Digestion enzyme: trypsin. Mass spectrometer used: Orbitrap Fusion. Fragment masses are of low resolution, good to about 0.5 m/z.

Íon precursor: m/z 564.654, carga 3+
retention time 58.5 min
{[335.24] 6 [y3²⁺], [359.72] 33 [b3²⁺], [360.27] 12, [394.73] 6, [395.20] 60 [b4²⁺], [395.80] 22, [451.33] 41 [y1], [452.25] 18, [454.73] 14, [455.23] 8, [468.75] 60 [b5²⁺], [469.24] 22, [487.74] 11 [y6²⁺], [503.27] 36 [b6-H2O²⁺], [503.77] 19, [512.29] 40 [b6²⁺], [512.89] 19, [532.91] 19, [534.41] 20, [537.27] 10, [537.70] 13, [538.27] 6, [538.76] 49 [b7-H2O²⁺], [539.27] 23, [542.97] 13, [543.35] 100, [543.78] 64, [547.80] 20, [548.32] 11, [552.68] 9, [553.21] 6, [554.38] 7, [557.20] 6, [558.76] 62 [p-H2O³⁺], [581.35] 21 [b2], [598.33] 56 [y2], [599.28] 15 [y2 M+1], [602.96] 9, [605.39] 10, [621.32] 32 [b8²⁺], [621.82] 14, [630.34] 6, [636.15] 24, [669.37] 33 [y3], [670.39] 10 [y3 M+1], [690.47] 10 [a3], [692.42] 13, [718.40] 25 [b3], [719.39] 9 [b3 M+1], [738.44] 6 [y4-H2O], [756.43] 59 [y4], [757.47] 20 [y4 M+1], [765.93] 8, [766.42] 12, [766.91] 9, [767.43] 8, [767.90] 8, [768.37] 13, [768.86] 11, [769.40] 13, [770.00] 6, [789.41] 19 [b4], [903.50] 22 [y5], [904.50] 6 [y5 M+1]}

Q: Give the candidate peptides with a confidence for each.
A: [TMTpro]-LYHAFSAM[Oxidation]K[TMTpro]
Conf.: firm